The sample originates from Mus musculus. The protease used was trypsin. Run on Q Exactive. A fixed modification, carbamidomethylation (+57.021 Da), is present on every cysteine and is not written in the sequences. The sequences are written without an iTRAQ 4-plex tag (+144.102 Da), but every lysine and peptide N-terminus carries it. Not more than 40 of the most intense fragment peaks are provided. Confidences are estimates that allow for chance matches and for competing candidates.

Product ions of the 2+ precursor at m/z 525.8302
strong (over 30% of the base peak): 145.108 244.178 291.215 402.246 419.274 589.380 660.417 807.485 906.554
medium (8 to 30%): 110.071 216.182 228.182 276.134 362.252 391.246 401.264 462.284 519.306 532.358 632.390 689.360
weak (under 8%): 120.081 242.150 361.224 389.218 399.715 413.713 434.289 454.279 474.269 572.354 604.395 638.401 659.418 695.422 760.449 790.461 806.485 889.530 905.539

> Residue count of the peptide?
Number of residues: 7.

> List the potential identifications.
VFAGLQK (0.99)

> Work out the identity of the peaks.
- whole tag, 145.108
- y6+, 807.485
- y1+, 291.215
- y4+, 589.380
- y5+, 660.417
- b1+, 244.178
- y2+, 419.274
- y2-NH3+, 402.246
- a1+, 216.182
- b4+, 519.306
- y3+, 532.358
- b3+, 462.284
- y2-H2O+, 401.264
- b2+, 391.246
- b5+, 632.390
- int. FAG, 276.134
- a5+, 604.395
- a3+, 434.289
- y6-NH3+, 790.461
- int. LQ, 242.150
- b6+, 760.449
- int. FAGL, 389.218
- y4-NH3+, 572.354
- immonium F, 120.081

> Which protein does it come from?
Flavin-containing monooxygenase (Gm4846, B2RWH8), residues 391 to 397.

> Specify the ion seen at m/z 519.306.
m/z: 519.306 | Ion: b4+ | Description: the first 4 residues (VFAG), charge 1+

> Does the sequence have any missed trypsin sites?
Zero.

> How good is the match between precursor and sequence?
The theoretical value, m/z 525.8311, yields a relative error of -1.8 ppm.